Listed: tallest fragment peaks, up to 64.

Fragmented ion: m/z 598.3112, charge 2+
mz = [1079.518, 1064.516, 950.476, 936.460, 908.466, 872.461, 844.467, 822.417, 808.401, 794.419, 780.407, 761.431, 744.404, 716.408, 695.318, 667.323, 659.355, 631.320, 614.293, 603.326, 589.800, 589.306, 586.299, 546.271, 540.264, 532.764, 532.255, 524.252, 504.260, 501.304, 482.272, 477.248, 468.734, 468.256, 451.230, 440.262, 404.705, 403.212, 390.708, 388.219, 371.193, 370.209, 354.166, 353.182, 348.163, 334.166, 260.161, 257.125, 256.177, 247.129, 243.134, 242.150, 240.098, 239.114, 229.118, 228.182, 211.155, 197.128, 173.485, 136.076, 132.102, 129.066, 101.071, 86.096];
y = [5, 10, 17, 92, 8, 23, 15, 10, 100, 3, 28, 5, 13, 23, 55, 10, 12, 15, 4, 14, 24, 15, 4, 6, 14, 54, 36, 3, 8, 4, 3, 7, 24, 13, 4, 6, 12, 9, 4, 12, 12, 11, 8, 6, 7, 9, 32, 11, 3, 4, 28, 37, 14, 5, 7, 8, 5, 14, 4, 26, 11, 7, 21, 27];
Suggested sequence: RVM(ox)EYIQQL
Chance of being right: 99%
Chemical formula: C52H86N14O16S
Calculated mass: 1194.6067 Da
Share of listed intensity explained: 77%
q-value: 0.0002
Source protein: Clathrin heavy chain linker domain-containing protein 1 (CLHC1, Q8NHS4)
Residues: 448-456
Neutral mass: 1194.608 Da
Order not fixed by the main ion series: R1-V2
Assignments: 86.096 = imm L/I; 101.071 = imm Q; 132.102 = y1; 136.076 = imm Y; 228.182 = a2; 242.150 = y2-H2O; 243.134 = y2-NH3; 256.177 = b2; 257.125 = int(QQ); 260.161 = y2; 348.163 = b5^2+; 370.209 = y3-H2O; 371.193 = y3-NH3; 388.219 = y3; 403.212 = b3; 404.705 = b6^2+; 468.256 = b4-CH4SO; 468.734 = b7^2+; 501.304 = y4; 504.260 = a4; 524.252 = b8-NH3^2+; 532.255 = b4; 532.764 = b8^2+; 589.306 = parent-H2O^2+; 589.800 = parent-NH3^2+; 631.320 = b5-CH4SO; 667.323 = a5; 695.318 = b5; 744.404 = b6-CH4SO; 780.407 = a6; 808.401 = b6; 872.461 = b7-CH4SO; 908.466 = a7; 936.460 = b7; 1064.516 = b8

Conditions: The sample was taken from Homo sapiens. Sample details: run type: fraction series; strain: SK-N-MC expressing HLA-A*02:01; material: cells; health: Ewing sarcoma; treatment: interferon gamma; dose: 100 IU/mL; time: 24 h; extract: HLA class I peptides (bb7.2 immunoprecipitation); fraction: 2. Enzyme field: none; sample not digested. Mass spectrometer Orbitrap Fusion, fragmentation HCD.